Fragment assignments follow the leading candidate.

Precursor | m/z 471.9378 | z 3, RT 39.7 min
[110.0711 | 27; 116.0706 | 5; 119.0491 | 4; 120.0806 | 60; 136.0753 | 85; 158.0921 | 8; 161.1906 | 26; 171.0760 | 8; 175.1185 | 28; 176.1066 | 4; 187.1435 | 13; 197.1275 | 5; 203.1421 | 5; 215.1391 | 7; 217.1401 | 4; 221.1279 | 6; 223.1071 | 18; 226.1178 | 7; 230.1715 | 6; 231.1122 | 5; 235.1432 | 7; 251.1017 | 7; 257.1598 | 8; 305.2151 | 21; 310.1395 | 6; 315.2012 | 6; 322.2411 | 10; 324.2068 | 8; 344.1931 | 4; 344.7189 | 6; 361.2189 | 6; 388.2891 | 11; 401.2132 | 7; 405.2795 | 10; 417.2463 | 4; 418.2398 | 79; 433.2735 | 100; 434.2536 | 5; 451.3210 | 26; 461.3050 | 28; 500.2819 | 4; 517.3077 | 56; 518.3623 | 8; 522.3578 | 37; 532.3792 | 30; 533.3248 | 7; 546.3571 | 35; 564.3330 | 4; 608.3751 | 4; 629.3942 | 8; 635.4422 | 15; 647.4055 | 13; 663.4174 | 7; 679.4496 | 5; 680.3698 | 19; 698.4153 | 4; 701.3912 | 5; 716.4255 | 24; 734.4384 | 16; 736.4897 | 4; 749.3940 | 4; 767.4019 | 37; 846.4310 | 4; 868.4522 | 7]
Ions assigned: imm. Y at 136.0753, y1-17 at 158.0921, y1 at 175.1185, internal-LT-28 at 187.1435, internal-LT-18 at 197.1275, internal-LT at 215.1391, internal-SY-28 at 223.1071, internal-SY at 251.1017, y2-17 at 257.1598, intact tag at 305.2151, y3-17 at 344.1931, y3 at 361.2189, y4-17 at 401.2132, a1 at 405.2795, y4 at 418.2398, b1 at 433.2735, y5-17 at 500.2819, y5 at 517.3077, a2 at 518.3623, b2 at 546.3571, b3-18 at 629.3942, b3 at 647.4055, y6 at 680.3698, b4-18 at 716.4255, b4 at 734.4384, y7-18 at 749.3940, y7 at 767.4019, y8 at 868.4522
Candidates:
1) [+304.2071]-QLTSYVGSVR (0.99)
Calculated mass: 1412.7948 Da
Bond coverage: 8 of 9
Species: Homo sapiens
Neutral mass: 1412.792 Da
Residues whose order the peaks leave open: S8-V9

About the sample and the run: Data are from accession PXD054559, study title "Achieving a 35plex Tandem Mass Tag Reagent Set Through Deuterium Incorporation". organism=Homo sapiens. Experimental condition: material: cells. Peptides were generated by digestion with trypsin. Acquired with HCD fragmentation.